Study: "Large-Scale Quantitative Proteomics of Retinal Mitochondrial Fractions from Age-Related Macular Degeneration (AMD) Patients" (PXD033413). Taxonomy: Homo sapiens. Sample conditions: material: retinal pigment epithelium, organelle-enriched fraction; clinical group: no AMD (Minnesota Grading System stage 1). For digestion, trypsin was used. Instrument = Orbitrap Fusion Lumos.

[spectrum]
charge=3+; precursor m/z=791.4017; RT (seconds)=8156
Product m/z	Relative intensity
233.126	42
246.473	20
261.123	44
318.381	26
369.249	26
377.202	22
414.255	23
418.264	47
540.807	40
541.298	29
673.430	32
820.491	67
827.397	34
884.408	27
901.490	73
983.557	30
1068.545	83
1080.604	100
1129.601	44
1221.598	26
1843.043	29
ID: IGVVGGC[+57.0215]QEYTGAPYFAAISALK
Est. probability: 90%
Modified residues: carbamidomethylation on C7
Explained intensity: 36%
Protein match: ATP-dependent (S)-NAD(P)H-hydrate dehydratase (NAXD, Q8IW45)
Position in protein: 76-98
Order taken from the database: I1-V4, G5-A13, F16-I19, S20-K23
Explained peaks: {"1080.604": "y10", "820.491": "y8", "418.264": "y4", "540.807": "y10(2+)", "983.557": "y9", "369.249": "b4"}